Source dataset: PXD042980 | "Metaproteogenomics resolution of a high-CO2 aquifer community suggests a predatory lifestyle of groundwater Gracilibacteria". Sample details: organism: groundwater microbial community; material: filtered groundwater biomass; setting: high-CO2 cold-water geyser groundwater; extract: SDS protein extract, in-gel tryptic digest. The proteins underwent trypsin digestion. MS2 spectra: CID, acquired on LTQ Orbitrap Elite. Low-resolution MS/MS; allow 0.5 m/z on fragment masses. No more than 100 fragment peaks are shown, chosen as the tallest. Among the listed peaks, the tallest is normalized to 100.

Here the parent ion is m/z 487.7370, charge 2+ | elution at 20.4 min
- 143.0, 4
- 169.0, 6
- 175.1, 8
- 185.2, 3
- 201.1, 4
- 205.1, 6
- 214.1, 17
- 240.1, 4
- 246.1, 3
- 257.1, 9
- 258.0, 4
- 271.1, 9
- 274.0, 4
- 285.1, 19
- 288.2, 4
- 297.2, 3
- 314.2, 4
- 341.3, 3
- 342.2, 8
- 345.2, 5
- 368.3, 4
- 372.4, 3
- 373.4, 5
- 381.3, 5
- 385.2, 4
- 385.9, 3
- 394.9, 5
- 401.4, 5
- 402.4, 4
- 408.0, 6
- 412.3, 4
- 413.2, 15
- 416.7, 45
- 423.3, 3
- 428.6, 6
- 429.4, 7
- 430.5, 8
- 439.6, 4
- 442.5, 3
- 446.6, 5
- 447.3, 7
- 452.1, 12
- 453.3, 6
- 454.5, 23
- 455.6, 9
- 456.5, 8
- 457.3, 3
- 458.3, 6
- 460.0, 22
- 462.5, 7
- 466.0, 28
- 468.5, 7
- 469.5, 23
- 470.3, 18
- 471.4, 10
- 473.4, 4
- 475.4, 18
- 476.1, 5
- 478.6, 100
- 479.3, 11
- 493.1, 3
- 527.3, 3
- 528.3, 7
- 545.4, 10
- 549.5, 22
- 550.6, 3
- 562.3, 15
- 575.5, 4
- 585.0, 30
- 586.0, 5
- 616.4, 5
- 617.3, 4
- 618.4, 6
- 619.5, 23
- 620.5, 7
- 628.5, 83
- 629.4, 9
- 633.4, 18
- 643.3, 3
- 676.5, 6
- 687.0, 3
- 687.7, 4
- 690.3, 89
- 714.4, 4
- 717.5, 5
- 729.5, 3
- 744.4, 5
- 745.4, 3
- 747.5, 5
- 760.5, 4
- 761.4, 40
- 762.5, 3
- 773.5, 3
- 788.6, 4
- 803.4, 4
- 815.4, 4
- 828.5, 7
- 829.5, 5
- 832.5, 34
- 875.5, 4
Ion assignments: 143.0 b2, 214.1 b3, 257.1 a4, 285.1 b4, 342.2 b5, 413.2 b6, 416.7 y8^2, 447.3 y3, 478.6 prec-H2O^2, 528.3 b7, 562.3 y4, 633.4 y5, 690.3 y6, 714.4 b8, 744.4 y7-NH3, 761.4 y7, 762.5 y7 M+1, 815.4 y8-NH3, 828.5 b9, 832.5 y8
Possible peptides:
1. AAAAGADWNK	99%
Mods: none
Theoretical neutral mass: 973.4617 Da
Precursor error: -2.4 ppm
Intensity explained: 41%
Backbone bonds with an ion: 8 of 9